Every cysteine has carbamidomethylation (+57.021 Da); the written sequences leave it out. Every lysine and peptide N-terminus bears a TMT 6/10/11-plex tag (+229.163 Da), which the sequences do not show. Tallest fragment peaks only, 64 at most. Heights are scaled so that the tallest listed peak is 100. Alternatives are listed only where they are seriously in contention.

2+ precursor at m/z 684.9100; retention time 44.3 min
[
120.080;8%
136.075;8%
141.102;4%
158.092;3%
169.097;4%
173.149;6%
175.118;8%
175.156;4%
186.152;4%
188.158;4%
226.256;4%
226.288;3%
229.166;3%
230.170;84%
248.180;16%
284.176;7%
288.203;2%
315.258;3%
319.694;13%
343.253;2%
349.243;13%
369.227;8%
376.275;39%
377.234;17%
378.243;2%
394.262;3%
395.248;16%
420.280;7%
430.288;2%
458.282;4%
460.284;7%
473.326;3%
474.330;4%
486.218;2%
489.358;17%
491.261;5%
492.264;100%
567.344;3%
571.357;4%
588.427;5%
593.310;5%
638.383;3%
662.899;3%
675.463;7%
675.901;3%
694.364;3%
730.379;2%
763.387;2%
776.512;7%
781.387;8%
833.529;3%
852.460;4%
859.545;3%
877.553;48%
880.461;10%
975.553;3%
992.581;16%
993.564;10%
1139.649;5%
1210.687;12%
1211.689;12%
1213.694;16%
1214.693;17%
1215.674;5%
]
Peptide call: FN(deam)TTSVIK
Reliability: very strong
Modified residues: deamidation on N2; Calculated monoisotopic mass: 1367.8066 Da; Intensity explained: 60%; Backbone bonds with an ion: 7 of 7; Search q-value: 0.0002; Source protein: 116 kDa U5 small nuclear ribonucleoprotein component (EFTUD2, Q15029); Stretches of unproven order: none
Matched peaks:
[
120.080;8% <imm. F>
136.075;8% <unassigned>
141.102;4% <unassigned>
158.092;3% <unassigned>
169.097;4% <unassigned>
173.149;6% <unassigned>
175.118;8% <unassigned>
175.156;4% <unassigned>
186.152;4% <unassigned>
188.158;4% <unassigned>
226.256;4% <unassigned>
226.288;3% <unassigned>
229.166;3% <unassigned>
230.170;84% <intact tag>
248.180;16% <unassigned>
284.176;7% <unassigned>
288.203;2% <unassigned>
315.258;3% <unassigned>
319.694;13% <unassigned>
343.253;2% <unassigned>
349.243;13% <a1>
369.227;8% <unassigned>
376.275;39% <y1>
377.234;17% <b1>
378.243;2% <unassigned>
394.262;3% <unassigned>
395.248;16% <unassigned>
420.280;7% <unassigned>
430.288;2% <unassigned>
458.282;4% <unassigned>
460.284;7% <unassigned>
473.326;3% <unassigned>
474.330;4% <unassigned>
486.218;2% <unassigned>
489.358;17% <y2>
491.261;5% <unassigned>
492.264;100% <b2>
567.344;3% <unassigned>
571.357;4% <unassigned>
588.427;5% <y3>
593.310;5% <b3>
638.383;3% <unassigned>
662.899;3% <unassigned>
675.463;7% <y4>
675.901;3% <parent-H2O^2>
694.364;3% <b4>
730.379;2% <unassigned>
763.387;2% <b5-H2O>
776.512;7% <y5>
781.387;8% <b5>
833.529;3% <unassigned>
852.460;4% <a6>
859.545;3% <y6-H2O>
877.553;48% <y6>
880.461;10% <b6>
975.553;3% <unassigned>
992.581;16% <y7>
993.564;10% <unassigned>
1139.649;5% <unassigned>
1210.687;12% <unassigned>
1211.689;12% <unassigned>
1213.694;16% <unassigned>
1214.693;17% <unassigned>
1215.674;5% <unassigned>
]

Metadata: The sample is from Homo sapiens. Experimental condition: strain: SaOS-2; material: osteosarcoma cells; tmt mix: MST4 overexpression and empty vector control, three replicates each. For digestion, trypsin was used. Fragmentation: HCD; instrument: Orbitrap Fusion.